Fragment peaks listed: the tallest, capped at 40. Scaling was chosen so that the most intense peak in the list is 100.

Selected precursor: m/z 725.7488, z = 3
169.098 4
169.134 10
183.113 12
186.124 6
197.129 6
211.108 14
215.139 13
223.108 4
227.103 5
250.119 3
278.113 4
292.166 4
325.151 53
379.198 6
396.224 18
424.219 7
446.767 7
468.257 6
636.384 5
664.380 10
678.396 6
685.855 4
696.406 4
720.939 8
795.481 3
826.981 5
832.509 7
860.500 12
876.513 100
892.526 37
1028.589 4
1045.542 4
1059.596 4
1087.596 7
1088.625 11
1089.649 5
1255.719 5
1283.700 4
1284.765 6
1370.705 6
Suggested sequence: (pyro)-QVNVPVDRPVPVPVERPVPV
Confidence in the match: almost certain, 99%
Modifications: cyclisation to pyroglutamate on the N-terminus | Monoisotopic mass: 2174.2212 Da | Precursor mass error: +1.6 ppm | Matched intensity: 75% | Backbone bonds with an ion: 10 of 19 | Observed mass: 2174.225 Da | Order taken from the database: Q1-V2, P5-D7, P9-V10, P11-V12, E15-V18, P19-V20
Fragment assignments: [(183.11, "a2+"), (197.13, "y2-H2O+"), (211.11, "b2+"), (215.14, "y2+"), (325.15, "b3+"), (396.22, "a4+"), (424.22, "b4+"), (446.77, "y8++"), (468.26, "int(PVDR)"), (664.38, "int(PVDRPV)"), (678.40, "y6-H2O+"), (696.41, "y6+"), (720.94, "y13++"), (795.48, "y7+"), (876.51, "y16++"), (892.53, "y8+"), (1059.60, "a10+"), (1087.60, "b10+"), (1255.72, "a12+"), (1283.70, "b12+"), (1284.77, "y12+")]

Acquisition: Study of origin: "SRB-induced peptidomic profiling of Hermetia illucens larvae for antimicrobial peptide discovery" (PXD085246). organism=Hermetia illucens. Recorded for this sample: material: whole larvae; time: fifth-instar larvae, 24 h after challenge; treatment: untreated control; extract: 8 M urea lysate, ultrafiltration filtrate (peptides). There was no protease digestion in this experiment. MS2 spectra: HCD, acquired on Q Exactive HF-X.